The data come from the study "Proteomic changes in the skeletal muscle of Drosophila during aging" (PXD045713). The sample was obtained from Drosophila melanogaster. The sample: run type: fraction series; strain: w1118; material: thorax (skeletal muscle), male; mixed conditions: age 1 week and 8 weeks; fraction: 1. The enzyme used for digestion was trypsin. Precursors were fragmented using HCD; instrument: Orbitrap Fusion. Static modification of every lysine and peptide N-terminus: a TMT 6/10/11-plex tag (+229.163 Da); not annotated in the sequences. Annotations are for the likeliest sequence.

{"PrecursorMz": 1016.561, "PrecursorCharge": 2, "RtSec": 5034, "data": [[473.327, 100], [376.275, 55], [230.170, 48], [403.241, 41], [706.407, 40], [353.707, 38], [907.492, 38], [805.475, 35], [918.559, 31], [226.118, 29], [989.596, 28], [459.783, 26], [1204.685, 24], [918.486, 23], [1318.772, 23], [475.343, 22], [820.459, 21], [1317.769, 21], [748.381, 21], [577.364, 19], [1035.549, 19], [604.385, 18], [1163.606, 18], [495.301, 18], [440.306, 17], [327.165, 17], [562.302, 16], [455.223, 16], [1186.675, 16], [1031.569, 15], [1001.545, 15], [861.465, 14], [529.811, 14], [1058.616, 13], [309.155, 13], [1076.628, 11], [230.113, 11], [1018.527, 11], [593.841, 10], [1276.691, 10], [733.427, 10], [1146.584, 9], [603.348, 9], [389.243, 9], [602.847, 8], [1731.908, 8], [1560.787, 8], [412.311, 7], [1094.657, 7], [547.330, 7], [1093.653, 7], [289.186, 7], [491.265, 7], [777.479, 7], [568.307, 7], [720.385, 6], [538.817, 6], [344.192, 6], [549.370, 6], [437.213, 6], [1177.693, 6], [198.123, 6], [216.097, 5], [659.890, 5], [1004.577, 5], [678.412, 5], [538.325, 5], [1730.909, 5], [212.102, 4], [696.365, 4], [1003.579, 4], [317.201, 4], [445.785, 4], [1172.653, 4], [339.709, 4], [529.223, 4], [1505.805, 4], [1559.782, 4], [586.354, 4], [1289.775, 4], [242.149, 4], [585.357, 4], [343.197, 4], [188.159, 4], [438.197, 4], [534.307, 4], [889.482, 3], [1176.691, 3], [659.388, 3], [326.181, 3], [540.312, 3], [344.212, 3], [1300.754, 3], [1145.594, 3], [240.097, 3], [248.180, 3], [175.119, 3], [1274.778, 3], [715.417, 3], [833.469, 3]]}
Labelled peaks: y1 +K (376.275), y2 +P (473.327), y7 (1001.545), b1 +S (317.201), b3 +SS (491.265), b4 +A (562.302), b5 +W (748.381), b6 +L (861.465), b7 +G (918.486), b8 +L (1031.569), b13 (1559.782), a4 (534.307), a5 (720.385), a6 (833.469), a8 (1003.579), int(PTQ-H2O) (309.155), int(PTQ) (327.165), int(PTQSD) (529.223), cleaved tag (230.170), a8 isotope (1004.577)
Assignment: SSSAWLGLPTQSDPK (prob. 0.99)
Mods: only the fixed ones; Molecular formula: C85[13C]8H148N20[15N]2O28; Backbone bonds with an ion: 9 of 14; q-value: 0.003; Neutral mass: 2031.107 Da